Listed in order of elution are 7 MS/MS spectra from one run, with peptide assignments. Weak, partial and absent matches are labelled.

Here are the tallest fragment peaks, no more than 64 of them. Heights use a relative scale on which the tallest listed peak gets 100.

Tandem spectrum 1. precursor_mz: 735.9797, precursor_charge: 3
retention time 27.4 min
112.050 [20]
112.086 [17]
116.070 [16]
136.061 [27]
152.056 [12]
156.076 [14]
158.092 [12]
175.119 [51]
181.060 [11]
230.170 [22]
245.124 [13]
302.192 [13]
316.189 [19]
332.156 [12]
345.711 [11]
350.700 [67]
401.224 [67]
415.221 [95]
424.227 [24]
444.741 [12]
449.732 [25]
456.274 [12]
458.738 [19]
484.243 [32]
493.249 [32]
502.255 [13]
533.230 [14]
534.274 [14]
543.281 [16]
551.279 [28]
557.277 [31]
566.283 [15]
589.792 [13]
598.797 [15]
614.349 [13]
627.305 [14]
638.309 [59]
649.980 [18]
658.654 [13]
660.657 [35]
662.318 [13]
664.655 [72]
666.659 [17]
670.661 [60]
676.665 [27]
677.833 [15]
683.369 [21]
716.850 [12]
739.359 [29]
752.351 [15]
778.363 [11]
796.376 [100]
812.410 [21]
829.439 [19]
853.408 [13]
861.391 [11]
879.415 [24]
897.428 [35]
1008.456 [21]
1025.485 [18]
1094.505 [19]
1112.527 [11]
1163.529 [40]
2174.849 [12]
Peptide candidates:
  [+229.1629]-SRTGS[+79.9663]ESS[+79.9663]QTGTSTTSSR, 80%
  [+229.1629]-SRTGS[+79.9663]ESSQT[+79.9663]GTSTTSSR, 10%
The site of the modification is ambiguous.
Protein match: Eukaryotic translation initiation factor 4B (EIF4B, P23588); Organism: Homo sapiens
Ions assigned for the first candidate: 175.119 y1 | 551.279 y5 | 638.309 y6 | 739.359 y7 | 796.376 y8 | 897.428 y9 | 1025.485 y10 | 316.189 b4++ | 158.092 y1-NH3 | 245.124 y2-NH3 | 332.156 y3-NH3 | 778.363 y8-H2O | 879.415 y9-H2O | 1008.456 y10-NH3 | 1094.505 y11-H3PO4 | 456.274 b2-NH3 | 614.349 b4-NH3 | 350.700 b5-H3PO4++ | 829.439 b6-H3PO4 | 415.221 b6-H3PO4++ | 458.738 b7-H3PO4++ | 112.086 imm(R-NH3) | 230.170 whole tag

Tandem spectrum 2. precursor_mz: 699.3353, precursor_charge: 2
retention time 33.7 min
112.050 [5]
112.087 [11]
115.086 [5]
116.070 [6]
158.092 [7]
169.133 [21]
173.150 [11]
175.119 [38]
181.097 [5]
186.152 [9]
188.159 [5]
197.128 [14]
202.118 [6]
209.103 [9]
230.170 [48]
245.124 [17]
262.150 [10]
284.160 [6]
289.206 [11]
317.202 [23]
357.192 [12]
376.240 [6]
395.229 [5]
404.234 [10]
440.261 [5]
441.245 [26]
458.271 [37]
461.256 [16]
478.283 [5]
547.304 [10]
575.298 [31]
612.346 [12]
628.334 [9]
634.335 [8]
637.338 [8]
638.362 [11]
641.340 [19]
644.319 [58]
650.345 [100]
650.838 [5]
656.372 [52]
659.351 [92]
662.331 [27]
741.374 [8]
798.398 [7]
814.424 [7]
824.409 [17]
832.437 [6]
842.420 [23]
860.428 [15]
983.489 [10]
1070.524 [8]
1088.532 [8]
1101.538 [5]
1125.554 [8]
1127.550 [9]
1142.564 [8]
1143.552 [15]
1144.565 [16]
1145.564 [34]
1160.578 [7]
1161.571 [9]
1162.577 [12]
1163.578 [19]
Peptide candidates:
  [+229.1629]-SSGNS[+79.9663]PTPVSR, 80%
  [+229.1629]-SSGNSPT[+79.9663]PVSR, 15%
The site of the modification is ambiguous.
Protein match: BAG family molecular chaperone regulator 4 (BAG4, O95429); Organism: Homo sapiens
Ions assigned for the first candidate: 175.119 y1 | 262.150 y2 | 458.271 y4 | 656.372 y6 | 317.202 b1 | 404.234 b2 | 461.256 b3 | 575.298 b4 | 158.092 y1-NH3 | 245.124 y2-NH3 | 440.261 y4-H2O | 441.245 y4-NH3 | 638.362 y6-H2O | 983.489 y10-H3PO4 | 644.319 b5-H3PO4 | 741.374 b6-H3PO4 | 842.420 b7-H3PO4 | 289.206 a1 | 376.240 a2 | 547.304 a4 | 650.345 precursor-H3PO4++ | 169.133 internal PV-CO | 197.128 internal PV | 284.160 internal PVS | 395.229 internal PTPV | 112.087 imm(R-NH3) | 230.170 whole tag

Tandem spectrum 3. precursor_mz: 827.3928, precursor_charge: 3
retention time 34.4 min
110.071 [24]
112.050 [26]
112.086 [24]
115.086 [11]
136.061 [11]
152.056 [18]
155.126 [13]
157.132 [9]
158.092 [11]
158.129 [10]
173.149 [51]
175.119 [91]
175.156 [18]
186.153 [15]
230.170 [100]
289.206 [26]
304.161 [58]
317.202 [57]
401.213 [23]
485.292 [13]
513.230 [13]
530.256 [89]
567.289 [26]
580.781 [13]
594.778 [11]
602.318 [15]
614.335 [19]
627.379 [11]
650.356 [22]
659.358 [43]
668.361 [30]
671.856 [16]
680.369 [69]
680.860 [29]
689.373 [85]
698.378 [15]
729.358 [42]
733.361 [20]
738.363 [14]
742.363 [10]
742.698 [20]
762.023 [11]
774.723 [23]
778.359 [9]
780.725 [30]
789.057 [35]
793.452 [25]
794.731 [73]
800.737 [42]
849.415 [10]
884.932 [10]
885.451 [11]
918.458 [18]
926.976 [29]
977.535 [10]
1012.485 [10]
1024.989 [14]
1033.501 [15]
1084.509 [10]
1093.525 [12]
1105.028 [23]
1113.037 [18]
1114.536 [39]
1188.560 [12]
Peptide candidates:
  [+229.1629]-SPAEC[+57.0215]REEHSK[+229.1629]T[+79.9663]PEER, 95%
Mods: a TMT 6/10/11-plex tag on the N-terminus, carbamidomethylation on C5, a TMT 6/10/11-plex tag on K11 and phosphorylation on T12; Theoretical neutral mass: 2479.1568 Da; Explained intensity: 40%; Protein match: 182 kDa tankyrase-1-binding protein (TNKS1BP1, Q9C0C2); Organism: Homo sapiens
Ions assigned: 175.119 y1 | 304.161 y2 | 530.256 y4 | 317.202 b1 | 485.292 b3 | 614.335 b4 | 1188.560 b8 | 594.778 b8++ | 885.451 b11++ | 158.092 y1-NH3 | 513.230 y4-NH3 | 884.932 y12-H3PO4++ | 1033.501 y15-H3PO4++ | 926.976 b12-H3PO4++ | 289.206 a1 | 794.731 precursor-H3PO4+++ | 110.071 imm(H) | 112.086 imm(R-NH3) | 230.170 whole tag

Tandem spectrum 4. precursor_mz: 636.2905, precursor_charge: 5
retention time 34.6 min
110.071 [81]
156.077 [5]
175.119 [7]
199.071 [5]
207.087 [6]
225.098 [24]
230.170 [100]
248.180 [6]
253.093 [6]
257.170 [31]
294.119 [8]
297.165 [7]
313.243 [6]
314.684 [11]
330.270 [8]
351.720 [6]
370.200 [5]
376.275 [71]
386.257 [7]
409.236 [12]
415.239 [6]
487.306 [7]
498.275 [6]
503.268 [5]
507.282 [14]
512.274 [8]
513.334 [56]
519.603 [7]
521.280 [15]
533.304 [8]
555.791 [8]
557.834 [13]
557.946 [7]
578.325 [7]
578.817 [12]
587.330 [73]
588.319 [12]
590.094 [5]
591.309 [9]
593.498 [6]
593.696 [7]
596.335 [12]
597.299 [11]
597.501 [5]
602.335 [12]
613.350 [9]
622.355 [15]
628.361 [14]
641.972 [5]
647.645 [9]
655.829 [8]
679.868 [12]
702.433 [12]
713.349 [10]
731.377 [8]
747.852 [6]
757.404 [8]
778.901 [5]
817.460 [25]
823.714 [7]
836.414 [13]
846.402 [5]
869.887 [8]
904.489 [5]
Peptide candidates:
  [+229.1629]-K[+229.1629]DDSHS[+79.9663]AEDS[+79.9663]EDEK[+229.1629]EDHK[+229.1629], 65%
  [+229.1629]-K[+229.1629]DDS[+79.9663]HSAEDS[+79.9663]EDEK[+229.1629]EDHK[+229.1629], 25%
The site of the modification is ambiguous.
Protein match: Nuclear ubiquitous casein and cyclin-dependent kinase substrate 1 (NUCKS1, Q9H1E3); Organism: Homo sapiens
Ions assigned for the first candidate: 376.275 y1 | 513.334 y2 | 257.170 y2++ | 628.361 y3 | 314.684 y3++ | 757.404 y4 | 557.834 y5++ | 622.355 y6++ | 415.239 y6+++ | 679.868 y7++ | 370.200 y4-H2O++ | 613.350 y6-H2O++ | 778.901 y9-H3PO4++ | 836.414 y10-H3PO4++ | 713.349 b9-H3PO4++ | 207.087 internal SH-H2O | 225.098 internal SH | 253.093 internal DH | 487.306 internal EK[+229.1629] | 602.335 internal DEK[+229.1629] | 731.377 internal EDEK[+229.1629] | 110.071 imm(H) | 230.170 whole tag

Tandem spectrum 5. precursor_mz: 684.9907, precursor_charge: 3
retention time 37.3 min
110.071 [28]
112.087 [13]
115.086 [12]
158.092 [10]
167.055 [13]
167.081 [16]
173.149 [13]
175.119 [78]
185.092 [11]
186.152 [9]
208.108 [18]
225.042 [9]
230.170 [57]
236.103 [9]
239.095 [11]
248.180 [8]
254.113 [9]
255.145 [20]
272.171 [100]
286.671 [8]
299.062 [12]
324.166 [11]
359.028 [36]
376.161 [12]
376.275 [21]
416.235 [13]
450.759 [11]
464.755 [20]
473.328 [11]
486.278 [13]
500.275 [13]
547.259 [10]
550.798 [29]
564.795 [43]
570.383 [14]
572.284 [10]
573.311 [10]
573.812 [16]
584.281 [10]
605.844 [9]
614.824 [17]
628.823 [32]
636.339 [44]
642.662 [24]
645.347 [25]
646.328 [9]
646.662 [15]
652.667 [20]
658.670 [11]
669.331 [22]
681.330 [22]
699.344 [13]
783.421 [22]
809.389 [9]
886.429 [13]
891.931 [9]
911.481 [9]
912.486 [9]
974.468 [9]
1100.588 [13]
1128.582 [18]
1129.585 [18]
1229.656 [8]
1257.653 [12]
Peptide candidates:
  [+229.1629]-ADREVQAEQPSSSS[+79.9663]PR, 70%
  [+229.1629]-ADREVQAEQPS[+79.9663]SSSPR, 10%
  [+229.1629]-ADREVQAEQPSS[+79.9663]SSPR, 10%
  [+229.1629]-ADREVQAEQPSSS[+79.9663]SPR, 5%
The site of the modification is ambiguous.
Protein match: RNA-binding motif protein, X-linked 2 (RBMX2, Q9Y388); Organism: Homo sapiens
Ions assigned for the first candidate: 175.119 y1 | 272.171 y2 | 416.235 b2 | 286.671 b3++ | 464.755 b6++ | 500.275 b7++ | 1128.582 b8 | 564.795 b8++ | 628.823 b9++ | 158.092 y1-NH3 | 255.145 y2-NH3 | 699.344 y7-H3PO4 | 783.421 b5-NH3 | 911.481 b6-NH3 | 1100.588 a8 | 112.087 imm(R-NH3) | 230.170 whole tag | 912.486 b6-NH3 isotope | 1129.585 b8 isotope

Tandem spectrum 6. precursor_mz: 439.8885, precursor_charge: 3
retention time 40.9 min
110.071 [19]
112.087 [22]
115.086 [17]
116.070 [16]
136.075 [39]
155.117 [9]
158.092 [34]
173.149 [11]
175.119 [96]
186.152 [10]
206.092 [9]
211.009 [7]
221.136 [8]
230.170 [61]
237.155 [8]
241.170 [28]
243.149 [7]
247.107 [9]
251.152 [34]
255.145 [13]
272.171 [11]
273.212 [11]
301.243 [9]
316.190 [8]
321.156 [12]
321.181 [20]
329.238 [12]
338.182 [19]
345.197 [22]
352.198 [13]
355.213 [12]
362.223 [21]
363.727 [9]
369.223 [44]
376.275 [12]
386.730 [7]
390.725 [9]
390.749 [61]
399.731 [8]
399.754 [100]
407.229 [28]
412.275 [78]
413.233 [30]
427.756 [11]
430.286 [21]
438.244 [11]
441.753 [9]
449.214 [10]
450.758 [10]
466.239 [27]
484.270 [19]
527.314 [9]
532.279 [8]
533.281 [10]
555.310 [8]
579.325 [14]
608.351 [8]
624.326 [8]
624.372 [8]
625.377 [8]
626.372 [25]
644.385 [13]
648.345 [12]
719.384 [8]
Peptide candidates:
  [+229.1629]-DRAS[+79.9663]LQYR, 99%
Mods: a TMT 6/10/11-plex tag on the N-terminus and phosphorylation on S4; Theoretical neutral mass: 1316.6441 Da; Explained intensity: 40%; Protein match: Inner nuclear membrane protein Man1 (LEMD3, Q9Y2U8); Organism: Homo sapiens
Ions assigned: 175.119 y1 | 338.182 y2 | 466.239 y3 | 579.325 y4 | 345.197 b1 | 251.152 b2++ | 158.092 y1-NH3 | 321.156 y2-NH3 | 449.214 y3-NH3 | 648.345 y5-H3PO4 | 719.384 y6-H3PO4 | 438.244 y7-H3PO4++ | 484.270 b2-NH3 | 555.310 b3-NH3 | 321.181 b4-H3PO4++ | 441.753 b6-H3PO4++ | 407.229 precursor-H3PO4+++ | 112.087 imm(R-NH3) | 136.075 imm(Y) | 230.170 whole tag

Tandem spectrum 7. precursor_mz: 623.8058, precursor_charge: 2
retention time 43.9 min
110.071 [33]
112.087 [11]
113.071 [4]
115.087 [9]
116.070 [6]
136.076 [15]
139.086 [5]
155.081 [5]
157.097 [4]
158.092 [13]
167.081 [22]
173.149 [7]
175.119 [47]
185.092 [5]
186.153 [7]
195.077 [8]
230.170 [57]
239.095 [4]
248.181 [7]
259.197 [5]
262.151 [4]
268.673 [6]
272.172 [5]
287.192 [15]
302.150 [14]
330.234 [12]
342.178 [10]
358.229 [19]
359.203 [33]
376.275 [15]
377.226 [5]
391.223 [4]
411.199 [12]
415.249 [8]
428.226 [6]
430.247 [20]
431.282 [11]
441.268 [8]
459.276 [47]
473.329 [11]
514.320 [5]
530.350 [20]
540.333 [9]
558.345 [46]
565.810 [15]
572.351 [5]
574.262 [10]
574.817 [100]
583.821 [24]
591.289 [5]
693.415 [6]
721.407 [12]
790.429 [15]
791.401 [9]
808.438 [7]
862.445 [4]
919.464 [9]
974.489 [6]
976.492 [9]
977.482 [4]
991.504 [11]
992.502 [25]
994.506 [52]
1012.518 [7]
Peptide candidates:
  [+229.1629]-GATVYS[+79.9663]PSR, 99%
Mods: a TMT 6/10/11-plex tag on the N-terminus and phosphorylation on S6; Theoretical neutral mass: 1245.5958 Da; Explained intensity: 60%; Protein match: Histone-lysine N-methyltransferase SETD5 (SETD5, Q9C0A6); Organism: Homo sapiens
Ions assigned: 175.119 y1 | 262.151 y2 | 359.203 y3 | 287.192 b1 | 358.229 b2 | 459.276 b3 | 558.345 b4 | 721.407 b5 | 158.092 y1-NH3 | 342.178 y3-NH3 | 428.226 y4-H3PO4 | 591.289 y5-H3PO4 | 791.401 y7-H3PO4 | 862.445 y8-H3PO4 | 441.268 b3-H2O | 540.333 b4-H2O | 790.429 b6-H3PO4 | 259.197 a1 | 330.234 a2 | 431.282 a3 | 530.350 a4 | 693.415 a5 | 574.817 precursor-H3PO4++ | 157.097 internal PS-CO | 167.081 internal PS-H2O | 185.092 internal PS | 112.087 imm(R-NH3) | 136.076 imm(Y) | 230.170 whole tag

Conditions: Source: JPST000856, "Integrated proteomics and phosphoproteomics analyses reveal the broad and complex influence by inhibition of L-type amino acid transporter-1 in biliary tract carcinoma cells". Organism of origin: Homo sapiens. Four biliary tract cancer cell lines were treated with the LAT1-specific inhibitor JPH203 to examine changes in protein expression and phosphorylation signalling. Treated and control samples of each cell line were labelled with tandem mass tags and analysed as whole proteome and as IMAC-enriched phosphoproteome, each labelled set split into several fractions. Enzyme: trypsin. Acquired on Q Exactive.